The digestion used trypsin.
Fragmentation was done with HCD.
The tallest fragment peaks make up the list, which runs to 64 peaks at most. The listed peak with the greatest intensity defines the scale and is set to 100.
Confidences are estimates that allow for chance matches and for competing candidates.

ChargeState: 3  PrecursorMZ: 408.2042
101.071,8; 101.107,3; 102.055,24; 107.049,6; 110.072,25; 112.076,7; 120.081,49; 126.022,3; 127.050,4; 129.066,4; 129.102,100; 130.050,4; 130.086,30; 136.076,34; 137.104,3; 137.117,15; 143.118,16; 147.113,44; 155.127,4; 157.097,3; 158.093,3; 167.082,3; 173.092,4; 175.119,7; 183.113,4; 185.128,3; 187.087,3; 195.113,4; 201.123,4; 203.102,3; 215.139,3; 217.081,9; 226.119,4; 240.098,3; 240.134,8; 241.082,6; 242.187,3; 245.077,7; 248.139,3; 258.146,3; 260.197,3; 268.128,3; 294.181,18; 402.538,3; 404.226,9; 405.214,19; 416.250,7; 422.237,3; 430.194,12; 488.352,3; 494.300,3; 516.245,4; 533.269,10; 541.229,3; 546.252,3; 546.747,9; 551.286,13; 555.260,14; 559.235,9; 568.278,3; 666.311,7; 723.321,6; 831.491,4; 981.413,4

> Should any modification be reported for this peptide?
Modified: yes (deamidation on N6).

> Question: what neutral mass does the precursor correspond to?
A neutral mass of 1221.591 Da follows from (m/z − 1.00728) × 3.

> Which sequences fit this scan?
LKEEGN(+0.98)EQFK (very high, 99%)

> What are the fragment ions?
147.113 y1+ +K
294.181 y2+ +F
422.237 y3+ +Q
551.286 y4+ +E
666.311 y5+ +N(+0.98)
981.413 y8+ +EEG
555.260 y9++ +K
242.187 b2+ +LK
129.102 y1-H2O+
130.086 y1-NH3+
404.226 y3-H2O+
405.214 y3-NH3+
533.269 y4-H2O+
546.252 y9-H2O++
546.747 y9-NH3++
101.071 imm Q
101.107 imm K
102.055 imm E
120.081 imm F